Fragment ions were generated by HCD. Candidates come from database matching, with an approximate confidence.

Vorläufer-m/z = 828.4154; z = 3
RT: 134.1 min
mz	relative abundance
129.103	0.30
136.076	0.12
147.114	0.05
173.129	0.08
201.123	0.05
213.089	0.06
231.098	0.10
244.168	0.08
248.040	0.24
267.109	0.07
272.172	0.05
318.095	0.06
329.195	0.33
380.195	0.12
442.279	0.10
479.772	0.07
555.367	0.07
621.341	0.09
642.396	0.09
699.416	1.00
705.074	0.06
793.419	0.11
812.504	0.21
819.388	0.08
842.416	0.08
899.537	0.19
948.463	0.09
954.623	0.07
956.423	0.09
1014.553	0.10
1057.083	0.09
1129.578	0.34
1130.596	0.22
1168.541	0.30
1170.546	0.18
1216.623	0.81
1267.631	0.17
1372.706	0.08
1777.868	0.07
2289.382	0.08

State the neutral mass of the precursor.
It is 2482.224 Da, since (m/z − 1.00728) × 3 gives that value.

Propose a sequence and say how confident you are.
EHLLQTAGTC(cam)GVSDDSLGSLLGPR
P(correct): 99%

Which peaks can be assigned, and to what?
272.172 = y2, 329.195 = y3, 442.279 = y4, 555.367 = y5, 642.396 = y6, 699.416 = y7, 812.504 = y8, 899.537 = y9, 1014.553 = y10, 1129.578 = y11, 1216.623 = y12, 1372.706 = y14, 267.109 = b2, 380.195 = b3, 621.341 = b5, 793.419 = b7, 1168.541 = b11, 1267.631 = b12, 956.423 = b19-NH3^2+, 173.129 = internal-SL-CO, 201.123 = internal-SL, 318.095 = internal-SDD

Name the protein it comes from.
Disintegrin and metalloproteinase domain-containing protein 8 (ADAM8, P78325), residues 158 to 181.

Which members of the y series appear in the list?
y2, y3, y4, y5, y6, y7, y8, y9, y10, y11, y12 and y14.

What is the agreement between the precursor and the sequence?
The calculated value is m/z 828.4113, and the resulting error is +4.9 ppm.